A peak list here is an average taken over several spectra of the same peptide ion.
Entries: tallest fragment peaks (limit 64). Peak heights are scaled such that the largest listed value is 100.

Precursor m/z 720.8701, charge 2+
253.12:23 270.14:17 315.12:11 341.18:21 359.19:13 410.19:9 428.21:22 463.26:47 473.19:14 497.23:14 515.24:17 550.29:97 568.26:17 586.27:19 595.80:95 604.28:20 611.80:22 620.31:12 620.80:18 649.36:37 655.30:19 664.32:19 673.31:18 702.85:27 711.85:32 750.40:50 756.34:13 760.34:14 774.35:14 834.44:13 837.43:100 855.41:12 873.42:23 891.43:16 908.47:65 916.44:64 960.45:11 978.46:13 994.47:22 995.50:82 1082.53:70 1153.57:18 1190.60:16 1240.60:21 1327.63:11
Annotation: 253.12 (y(2)) | 463.26 (y(4)) | 550.29 (y(5)) | 649.36 (y(6)) | 750.40 (y(7)) | 837.43 (y(8)) | 908.47 (y(9)) | 995.50 (y(10)) | 1082.53 (y(11)) | 1153.57 (y(12)) | 1240.60 (y(13)) | 620.80 (y(13)^2) | 1327.63 (y(14)) | 664.32 (y(14)^2) | 359.19 (b(4)) | 604.28 (b(7)) | 891.43 (b(10)) | 978.46 (b(11)) | 611.80 (y(13)-18^2) | 270.14 (b(3)-18) | 341.18 (b(4)-18) | 428.21 (b(5)-18) | 515.24 (b(6)-18) | 586.27 (b(7)-18) | 673.31 (b(8)-18) | 774.35 (b(9)-18) | 873.42 (b(10)-18) | 960.45 (b(11)-18) | 711.85 (precursor-18^2)
Interpretation: ISSASSASTVSPLPH
Estimated confidence: 99%
Elemental formula: C61H101N17O23 | Calculated mass: 1439.7256 Da | Share of listed intensity explained: 72% | Cleavages seen: 12 of 14

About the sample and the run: The sample was prepared from Zea mays. The fragments were produced by CID.